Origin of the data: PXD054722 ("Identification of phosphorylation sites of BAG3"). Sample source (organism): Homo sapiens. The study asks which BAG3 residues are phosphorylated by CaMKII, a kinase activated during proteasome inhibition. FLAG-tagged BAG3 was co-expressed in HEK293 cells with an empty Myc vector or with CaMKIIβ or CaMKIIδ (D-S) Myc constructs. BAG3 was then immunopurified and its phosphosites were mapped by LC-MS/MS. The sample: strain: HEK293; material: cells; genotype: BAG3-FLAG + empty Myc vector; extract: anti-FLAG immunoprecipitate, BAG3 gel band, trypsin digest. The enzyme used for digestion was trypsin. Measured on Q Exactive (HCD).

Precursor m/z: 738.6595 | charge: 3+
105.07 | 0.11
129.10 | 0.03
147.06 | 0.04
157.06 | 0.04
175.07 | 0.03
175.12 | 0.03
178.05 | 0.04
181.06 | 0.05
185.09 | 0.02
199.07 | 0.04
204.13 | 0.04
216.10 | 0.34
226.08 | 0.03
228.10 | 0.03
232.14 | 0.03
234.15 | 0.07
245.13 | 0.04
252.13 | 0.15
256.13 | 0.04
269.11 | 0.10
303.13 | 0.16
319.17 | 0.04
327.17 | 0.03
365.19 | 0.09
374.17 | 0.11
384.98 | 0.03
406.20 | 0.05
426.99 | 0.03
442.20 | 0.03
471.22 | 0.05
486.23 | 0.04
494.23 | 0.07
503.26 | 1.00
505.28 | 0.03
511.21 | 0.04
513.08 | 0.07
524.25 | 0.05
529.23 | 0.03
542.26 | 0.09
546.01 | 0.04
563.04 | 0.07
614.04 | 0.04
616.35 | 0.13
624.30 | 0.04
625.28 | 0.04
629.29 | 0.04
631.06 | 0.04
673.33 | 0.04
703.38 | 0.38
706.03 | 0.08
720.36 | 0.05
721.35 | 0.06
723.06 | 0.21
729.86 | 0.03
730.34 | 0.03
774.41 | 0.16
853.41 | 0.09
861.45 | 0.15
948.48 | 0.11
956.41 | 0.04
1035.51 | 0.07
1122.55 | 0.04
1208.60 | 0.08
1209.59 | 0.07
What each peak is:
ion	m/z
y1+ +R	175.12
y2+ +G	232.14
y3+ +S	319.17
y4+ +S	406.20
y5+ +P	503.26
y5++	252.13
y6+ +L	616.35
y7+ +S	703.38
y8+ +A	774.41
y9+ +S	861.45
y10+ +S	948.48
y11+ +S	1035.51
y12+ +S	1122.55
y13+ +S	1209.59
b2+ +SQ	216.10
b3+ +S	303.13
b5+ +PA	471.22
b6+ +A	542.26
b7+ +S	629.29
y5-NH3+	486.23
b2-NH3+	199.07
b6-H2O+	524.25
SS-H2O internal	157.06
SS internal	175.07
SP internal	185.09
SPA internal	256.13
SPAA internal	327.17
PAASD internal	442.20
Interpretation: SQSPAASDC[+71.0371]SSSSSSASLPSSGR
Est. probability: 0.70
Runners-up: anything else (prob. 0.30)